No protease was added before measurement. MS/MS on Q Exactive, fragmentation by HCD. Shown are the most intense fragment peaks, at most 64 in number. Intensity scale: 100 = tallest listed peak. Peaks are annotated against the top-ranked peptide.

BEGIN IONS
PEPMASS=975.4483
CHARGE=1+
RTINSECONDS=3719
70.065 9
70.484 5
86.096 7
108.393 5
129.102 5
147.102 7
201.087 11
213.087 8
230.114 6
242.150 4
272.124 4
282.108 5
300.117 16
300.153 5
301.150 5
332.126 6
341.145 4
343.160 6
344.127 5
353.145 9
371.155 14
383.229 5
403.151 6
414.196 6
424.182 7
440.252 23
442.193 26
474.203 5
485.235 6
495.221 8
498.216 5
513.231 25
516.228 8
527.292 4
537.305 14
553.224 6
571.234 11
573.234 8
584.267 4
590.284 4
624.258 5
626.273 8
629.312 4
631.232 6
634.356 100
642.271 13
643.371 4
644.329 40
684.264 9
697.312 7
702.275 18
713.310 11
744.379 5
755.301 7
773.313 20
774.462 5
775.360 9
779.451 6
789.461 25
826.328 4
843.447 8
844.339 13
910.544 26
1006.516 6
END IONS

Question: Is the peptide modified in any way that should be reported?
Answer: No, there is none to report.

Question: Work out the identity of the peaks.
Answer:
ion	m/z
y7	644.329
y8 +M	775.360
b2 +AE	201.087
b3 +M	332.126
b6 +PDS	631.232
b7 +A	702.275
b8 +A	773.313
b9 +A	844.339
b7-H2O	684.264
b8-H2O	755.301
b9-H2O	826.328
int. SAA	230.114
int. PDS-H2O	282.108
int. PDS	300.117
int. SAAA	301.150
int. MPD	344.127
int. PDSA	371.155
int. PDSAA	442.193
int. PDSAAA	513.231
imm. P	70.065
imm. L/I	86.096

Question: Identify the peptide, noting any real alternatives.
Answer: AEMPDSAAAL
Posterior probability: 0.99
Close rivals: -